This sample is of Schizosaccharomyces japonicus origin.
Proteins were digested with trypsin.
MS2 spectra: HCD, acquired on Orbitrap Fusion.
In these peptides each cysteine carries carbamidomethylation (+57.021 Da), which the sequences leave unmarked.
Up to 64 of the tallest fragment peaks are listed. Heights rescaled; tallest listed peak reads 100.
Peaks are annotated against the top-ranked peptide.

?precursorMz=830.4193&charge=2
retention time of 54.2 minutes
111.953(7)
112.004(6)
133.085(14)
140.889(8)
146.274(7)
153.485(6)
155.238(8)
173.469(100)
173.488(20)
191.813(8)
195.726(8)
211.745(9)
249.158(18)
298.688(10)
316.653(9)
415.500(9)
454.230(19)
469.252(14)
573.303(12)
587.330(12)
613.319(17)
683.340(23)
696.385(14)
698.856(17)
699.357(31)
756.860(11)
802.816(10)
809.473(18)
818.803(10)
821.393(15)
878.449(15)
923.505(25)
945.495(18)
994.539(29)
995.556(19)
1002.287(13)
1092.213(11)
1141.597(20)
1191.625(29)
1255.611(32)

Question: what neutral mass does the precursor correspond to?
Result 1658.824 Da; calc: (m/z − 1.00728) × 2.

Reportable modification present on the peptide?
Yes, this peptide carries oxidation on M5.

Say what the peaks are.
y3 +FFR = 469.252; y5 +NL = 696.385; y6 +L = 809.473; y7 +N = 923.505; y8 +A = 994.539; y9 +M(+15.99) = 1141.597; y10 +N = 1255.611; y10-CH4SO = 1191.625; a2 = 249.158

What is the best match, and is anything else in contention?
LYQNM(+15.99)ANLNLFFR, probability 0.99

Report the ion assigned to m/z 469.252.
The signal at m/z 469.252 corresponds to y3, namely the last 3 residues (FFR), charge 1+.